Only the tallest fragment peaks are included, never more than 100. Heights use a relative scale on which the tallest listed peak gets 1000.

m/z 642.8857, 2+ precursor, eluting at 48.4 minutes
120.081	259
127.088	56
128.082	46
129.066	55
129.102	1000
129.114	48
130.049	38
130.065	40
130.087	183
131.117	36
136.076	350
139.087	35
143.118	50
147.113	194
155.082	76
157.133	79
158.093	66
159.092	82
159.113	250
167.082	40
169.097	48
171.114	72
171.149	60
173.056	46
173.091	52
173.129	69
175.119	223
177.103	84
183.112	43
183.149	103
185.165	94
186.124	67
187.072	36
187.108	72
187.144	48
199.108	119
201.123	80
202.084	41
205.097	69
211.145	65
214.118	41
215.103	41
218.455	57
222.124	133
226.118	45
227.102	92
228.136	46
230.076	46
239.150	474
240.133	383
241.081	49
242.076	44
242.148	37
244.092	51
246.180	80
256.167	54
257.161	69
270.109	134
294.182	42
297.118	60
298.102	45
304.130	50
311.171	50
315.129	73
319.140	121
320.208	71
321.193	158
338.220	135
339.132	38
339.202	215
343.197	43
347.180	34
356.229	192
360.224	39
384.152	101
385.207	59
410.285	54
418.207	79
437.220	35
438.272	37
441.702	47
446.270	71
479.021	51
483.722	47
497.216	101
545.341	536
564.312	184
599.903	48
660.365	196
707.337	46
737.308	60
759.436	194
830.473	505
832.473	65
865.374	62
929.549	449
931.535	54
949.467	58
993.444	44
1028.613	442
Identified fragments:
175.119 y1 +R
446.270 y4 +ASL
545.341 y5 +V
660.365 y6 +D
759.436 y7 +V
830.473 y8 +A
929.549 y9 +V
1028.613 y10 +V
257.161 b2 +QK
356.229 b3 +V
158.093 y1-NH3
239.150 b2-H2O
240.133 b2-NH3
338.220 b3-H2O
339.202 b3-NH3
438.272 b4-NH3
385.207 internal VAVD
129.114 immonium R
Best hit: QKVVAVDVASLR
P(correct): 0.99
Mods: none; Molecular formula: C56H101N17O17; Error: +0.6 ppm; Intensity explained: 38%; Backbone bonds with an ion: 8 of 11; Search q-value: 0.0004; Measured neutral mass: 1283.757 Da; Order not fixed by the main ion series: Q1-K2, A9-L11

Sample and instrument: Protein digestion was performed with trypsin. Instrument for these spectra: Q Exactive HF.